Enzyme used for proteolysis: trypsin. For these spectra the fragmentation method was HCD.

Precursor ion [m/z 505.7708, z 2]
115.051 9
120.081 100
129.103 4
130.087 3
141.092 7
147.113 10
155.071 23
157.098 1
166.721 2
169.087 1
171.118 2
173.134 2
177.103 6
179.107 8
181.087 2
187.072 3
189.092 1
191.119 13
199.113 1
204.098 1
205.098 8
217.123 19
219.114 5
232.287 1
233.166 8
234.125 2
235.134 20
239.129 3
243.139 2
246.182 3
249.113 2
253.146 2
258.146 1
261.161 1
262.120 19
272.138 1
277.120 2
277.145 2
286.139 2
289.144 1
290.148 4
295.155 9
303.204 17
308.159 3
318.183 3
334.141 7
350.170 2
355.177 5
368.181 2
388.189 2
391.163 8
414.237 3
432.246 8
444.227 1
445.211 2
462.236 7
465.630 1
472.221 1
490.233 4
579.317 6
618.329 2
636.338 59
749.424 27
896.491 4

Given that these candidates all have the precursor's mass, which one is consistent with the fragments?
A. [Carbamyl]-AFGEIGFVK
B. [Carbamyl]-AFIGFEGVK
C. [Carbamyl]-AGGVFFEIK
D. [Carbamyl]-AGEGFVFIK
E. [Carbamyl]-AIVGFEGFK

(B)

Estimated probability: 99%
Fragment annotation: imm. F at 120.08 | y6 at 636.34 | y7 at 749.42 | b2 at 262.12 | y3 at 303.20 | y1 at 147.11 | b1 at 115.05 | internal-FI-CO at 233.17 | internal-GFEG at 391.16 | internal-GF at 205.10 | y4 at 432.25 | internal-GFE at 334.14 | y5 at 579.32 | internal-GF-CO at 177.10 | y8 at 896.49 | y1-H2O at 129.10 | internal-FIG at 318.18 | y2 at 246.18 | internal-EG at 187.07 | y1-NH3 at 130.09 | y4-H2O at 414.24 | internal-FE at 277.12 | a2 at 234.13 | y6-H2O at 618.33 | internal-EGV at 286.14 | internal-FI at 261.16 | internal-GV at 157.10